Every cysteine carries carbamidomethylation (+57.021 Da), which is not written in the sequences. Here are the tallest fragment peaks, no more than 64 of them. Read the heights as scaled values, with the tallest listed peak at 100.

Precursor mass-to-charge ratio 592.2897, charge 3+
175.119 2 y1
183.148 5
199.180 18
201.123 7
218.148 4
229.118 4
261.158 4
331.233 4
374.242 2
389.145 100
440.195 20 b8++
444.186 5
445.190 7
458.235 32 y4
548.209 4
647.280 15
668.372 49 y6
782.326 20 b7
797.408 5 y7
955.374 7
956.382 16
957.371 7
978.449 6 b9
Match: LTAHDDEPVEPLPGER
Chance of being right: 0.90
Mods: none; Chemical formula: C76H119N21O28; Theoretical neutral mass: 1773.8533 Da; Matched intensity: 39%; Backbone bonds with an ion: 6 of 15; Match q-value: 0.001; Source protein: Zinc finger/thioredoxin putative domain-containing protein (PP_4819, Q88DK6); Residues: 241-256; Taxon: Pseudomonas putida

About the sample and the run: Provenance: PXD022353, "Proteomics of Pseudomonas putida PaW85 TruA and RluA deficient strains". Sampled organism(s): Pseudomonas putida KT2440. Enzyme used for proteolysis: trypsin. Acquired on LTQ Orbitrap XL.